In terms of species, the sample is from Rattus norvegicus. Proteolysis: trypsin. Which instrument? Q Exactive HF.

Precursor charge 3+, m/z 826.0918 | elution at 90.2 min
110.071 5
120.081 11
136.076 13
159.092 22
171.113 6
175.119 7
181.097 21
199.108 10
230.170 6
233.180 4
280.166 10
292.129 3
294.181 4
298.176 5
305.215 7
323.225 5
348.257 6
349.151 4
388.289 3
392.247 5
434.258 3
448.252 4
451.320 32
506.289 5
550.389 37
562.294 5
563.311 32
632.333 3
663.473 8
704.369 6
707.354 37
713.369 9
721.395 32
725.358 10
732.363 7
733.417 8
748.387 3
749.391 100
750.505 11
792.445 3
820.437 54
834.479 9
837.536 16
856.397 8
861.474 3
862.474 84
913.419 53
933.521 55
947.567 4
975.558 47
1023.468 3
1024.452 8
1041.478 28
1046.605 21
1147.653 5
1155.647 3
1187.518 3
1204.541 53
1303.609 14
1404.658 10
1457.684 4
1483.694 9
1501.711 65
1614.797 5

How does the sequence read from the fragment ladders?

Precursor m/z 826.0918, charge 3+, neutral mass 2475.254 Da.

The y series goes from the C-terminus, and its starting value is water plus a proton (19.018):
y1 175.119: +156.101 = R
y ion 448.252: +273.133 = a gap that could be C(+57.02) + L/I
y ion 562.294: +114.042 = N
y ion 725.358: +163.064 = Y
y ion 856.397: +131.039 = M
y ion 913.419: +57.022 = G
y ion 1041.478: +128.059 = Q
y ion 1204.541: +163.063 = Y
y ion 1303.609: +99.068 = V
y ion 1404.658: +101.049 = T
y ion 1501.711: +97.053 = P
y ion 1614.797: +113.086 = L/I
End of the y ladder to MH+: 861.46 = an unresolved gap

Here is the b series, read from the N-terminus and starting from a proton (1.007):
b1 392.247: +391.240 = S with the terminal +304.21
b2 506.289: +114.042 = N
b3 563.311: +57.022 = G
b4 749.391: +186.080 = W
b5 862.474: +113.083 = L/I
b6 975.558: +113.084 = L/I

Combined: [+304.2071]-SNGWLLPTVYQGMYN(273.133 Da)R. These steps give only the mass of each gap. L is written for L/I.

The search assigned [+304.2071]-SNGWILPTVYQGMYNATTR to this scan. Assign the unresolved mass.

273.133 Da is ATT, whose residues add up to 273.132.
The whole peptide comes to 2475.254 Da, against 2475.254 measured.

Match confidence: 0.99
Fragment ions: {"136.076": "imm Y", "159.092": "imm W", "171.113": "internal PT-CO", "175.119": "y1", "181.097": "internal PT-H2O", "199.108": "internal PT", "280.166": "internal PTV-H2O", "292.129": "internal YQ", "298.176": "internal PTV", "305.215": "intact tag", "349.151": "internal YQG", "392.247": "b1", "448.252": "y4", "506.289": "b2", "562.294": "y5", "563.311": "b3", "707.354": "y6-H2O", "721.395": "a4", "725.358": "y6", "732.363": "b4-NH3", "749.391": "b4", "834.479": "a5", "856.397": "y7", "862.474": "b5", "913.419": "y8", "947.567": "a6", "975.558": "b6", "1023.468": "y9-H2O", "1024.452": "y9-NH3", "1041.478": "y9", "1155.647": "b8-H2O", "1187.518": "y10-NH3", "1204.541": "y10", "1303.609": "y11", "1404.658": "y12", "1483.694": "y13-H2O", "1501.711": "y13", "1614.797": "y14"}
Probably mixed in: [+304.2071]-EASDIILTDDNFSSIVK[+304.2071] (3+, m/z 825.79): y1 451.320, y2 550.389, y3 663.473, y4 750.505, b5 820.437, y5 837.536, b6 933.521, b7 1046.605, b8 1147.653